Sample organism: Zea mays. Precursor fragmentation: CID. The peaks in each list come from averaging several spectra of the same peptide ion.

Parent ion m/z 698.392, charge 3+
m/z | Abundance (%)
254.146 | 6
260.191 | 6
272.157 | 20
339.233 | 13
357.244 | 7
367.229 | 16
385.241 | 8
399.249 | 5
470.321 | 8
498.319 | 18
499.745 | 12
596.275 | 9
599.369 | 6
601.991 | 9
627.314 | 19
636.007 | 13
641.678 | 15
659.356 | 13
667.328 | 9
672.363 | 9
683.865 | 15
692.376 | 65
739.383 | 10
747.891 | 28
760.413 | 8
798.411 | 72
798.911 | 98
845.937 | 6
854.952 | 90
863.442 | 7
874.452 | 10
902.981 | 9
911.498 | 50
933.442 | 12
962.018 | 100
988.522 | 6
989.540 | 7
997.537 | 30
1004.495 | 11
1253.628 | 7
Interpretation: VATLLTQLHLENSGAGEVLK [99%]
Modifications: none
Monoisotopic mass: 2092.1528 Da
Bond coverage: 12 of 19
Residues whose order the peaks leave open: H9-E11, S13-G14, A15-V18, L19-K20
Assigned peaks:
254.146  b3-H2O
260.191  y2
272.157  b3
357.244  a4
367.229  b4-H2O
385.241  b4
399.249  int. ATLL
470.321  a5
498.319  b5
599.369  b6
627.314  y12²⁺
641.678  y18³⁺
683.865  y13²⁺
692.376  p-H2O³⁺
739.383  b14²⁺
747.891  y14²⁺
760.413  y8
798.411  y15²⁺
798.911  y15²⁺+i
845.937  y16-H2O²⁺
854.952  y16²⁺
874.452  y9
902.981  y17-NH3²⁺
911.498  y17²⁺
962.018  y18²⁺
988.522  y19-H2O²⁺
997.537  y19²⁺
1253.628  y12